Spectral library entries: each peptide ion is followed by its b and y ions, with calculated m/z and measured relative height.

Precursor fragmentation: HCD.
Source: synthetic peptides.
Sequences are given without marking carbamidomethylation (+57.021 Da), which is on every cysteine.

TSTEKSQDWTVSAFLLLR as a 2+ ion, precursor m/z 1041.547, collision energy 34
175.119 39 y1
288.203 10 y2
401.287 19 y3
419.177 11 b4
634.304 22 b6
661.440 11 y5
819.509 52 y7
877.390 15 b8
896.983 9 y15++
918.577 34 y8
1019.625 49 y9
1205.704 72 y10
1320.731 46 y11
1448.790 37 y12
1535.822 100 y13
1663.917 14 y14

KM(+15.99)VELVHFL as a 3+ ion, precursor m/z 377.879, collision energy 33
132.102 48 y1
276.138 51 b2
279.170 28 y2
375.206 81 b3
416.229 100 y3
504.249 36 b4
515.298 41 y4
617.333 8 b5
628.382 14 y5
716.401 12 b6

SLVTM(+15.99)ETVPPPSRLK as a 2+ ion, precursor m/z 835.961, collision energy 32
147.113 3 y1
201.123 7 b2
300.192 2 b3
401.239 2 b4
677.317 2 b6
686.369 3 y12++
697.436 10 y6
794.488 100 y7
893.557 6 y8
994.604 7 y9
1123.647 7 y10

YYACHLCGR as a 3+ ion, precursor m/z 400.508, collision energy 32
175.119 24 y1
232.140 14 y2
321.661 81 y5++
327.134 3 b2
392.171 68 y3
401.676 53 y6++
437.195 43 y7++
505.255 100 y4
518.726 19 y8++
642.314 85 y5
802.345 28 y6
873.382 10 y7

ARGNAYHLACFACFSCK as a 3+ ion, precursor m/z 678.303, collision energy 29
147.113 13 y1
307.143 13 y2
317.159 2 b6++
385.688 100 b7++
394.175 11 y3
442.230 39 b8++
470.247 10 b5
477.749 38 b9++
540.209 2 y8++
541.244 7 y4
557.764 18 b10++
631.298 13 b11++
633.310 58 b6
666.817 16 b12++
700.799 5 y11++
701.275 17 y5
746.832 11 b13++
770.369 26 b7
772.312 18 y6
820.366 4 b14++
863.883 6 b15++
883.453 5 b8
919.380 18 y7
1079.411 29 y8
1150.448 48 y9
1263.532 15 y10

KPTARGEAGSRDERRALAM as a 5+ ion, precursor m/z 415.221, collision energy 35
150.058 7 y1
221.095 3 y2
226.155 1 b2
281.163 1 y5++
359.213 9 y6++
370.706 1 b7++
371.204 1 b11+++
405.217 1 y4
406.225 1 b8++
409.546 2 b12+++
423.734 100 y7++
444.898 12 y12+++
478.251 2 b10++
481.248 1 y8++
506.920 1 y14+++
559.298 1 y9++
582.632 4 y16+++
602.814 1 y10++
616.315 14 y17+++
631.325 1 y11++
666.844 1 y12++
759.876 1 y14++
846.461 1 y7

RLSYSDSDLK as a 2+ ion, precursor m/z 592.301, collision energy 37
147.113 40 y1
260.197 37 y2
270.192 2 b2
304.164 1 b5++
357.224 3 b3
361.677 1 b6++
375.224 2 y3
405.193 1 b7++
462.256 6 y4
462.707 1 b8++
520.288 6 b4
577.283 1 y5
607.320 5 b5
664.315 1 y6
722.347 33 b6
809.379 6 b7
827.378 1 y7
914.410 1 y8
924.406 100 b8
1027.494 1 y9
1037.490 5 b9

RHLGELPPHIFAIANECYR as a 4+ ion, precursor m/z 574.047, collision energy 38
175.119 23 y1
204.129 1 b3++
232.640 5 b4++
294.167 9 b2
297.161 12 b5++
338.182 14 y2
346.526 7 b9+++
353.703 25 b6++
384.221 4 b10+++
402.230 50 b7++
407.251 2 b3
450.756 13 b8++
464.273 2 b4
498.213 30 y3
519.286 100 b9++
575.828 37 b10++
593.315 32 b5
627.255 21 y4
649.362 27 b11++
684.880 28 b12++
706.399 47 b6
741.298 27 y5
803.452 7 b7
812.336 23 y6
898.484 1 b16++
925.420 5 y7
996.457 5 y8
1037.564 7 b9
1143.525 6 y9
1256.609 2 y10

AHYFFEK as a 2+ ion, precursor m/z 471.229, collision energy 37
147.113 35 y1
209.103 100 b2
276.155 19 y2
372.167 45 b3
423.224 29 y3
435.711 12 y6++
519.235 10 b4
570.292 16 y4
666.303 3 b5
733.356 16 y5
870.414 1 y6

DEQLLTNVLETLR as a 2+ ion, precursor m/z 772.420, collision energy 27
175.119 7 y1
245.077 18 b2
288.203 5 y2
373.135 71 b3
389.251 14 y3
473.272 1 y8++
486.219 48 b4
518.293 23 y4
529.814 1 y9++
599.304 17 b5
631.377 28 y5
650.385 5 y11++
700.351 6 b6
730.446 11 y6
814.394 1 b7
844.489 34 y7
913.463 9 b8
945.536 100 y8
1026.547 2 b9
1058.620 67 y9
1171.704 28 y10
1299.763 3 y11

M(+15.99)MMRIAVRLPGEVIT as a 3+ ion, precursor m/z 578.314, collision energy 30
120.066 28 y1
233.150 10 y2
279.083 1 b2
503.261 1 b8++
559.803 1 b9++
636.841 2 b11++
701.362 99 b12++
750.896 100 b13++
793.449 21 y14++
807.438 33 b14++

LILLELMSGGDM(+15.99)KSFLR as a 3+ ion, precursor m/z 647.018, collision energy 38
175.119 28 y1
227.175 100 b2
288.203 7 y2
340.259 15 b3
399.221 5 y6++
435.271 7 y3
513.755 9 y9++
522.303 14 y4
557.271 20 y10++
622.792 12 y11++
650.398 10 y5
679.334 10 y12++
743.855 5 y13++
797.434 10 y6
969.482 6 y8
1026.504 14 y9
1113.536 29 y10
1244.576 19 y11
1357.660 5 y12

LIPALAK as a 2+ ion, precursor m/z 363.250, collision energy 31
147.113 19 y1
218.150 20 y2
227.175 17 b2
250.166 52 y5++
331.234 23 y3
402.271 22 y4
499.324 100 y5
612.408 2 y6

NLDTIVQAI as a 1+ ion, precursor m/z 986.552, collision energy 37
132.102 5 y1
228.134 100 b2
343.161 24 b3
444.209 43 b4
557.293 5 b5
656.361 3 b6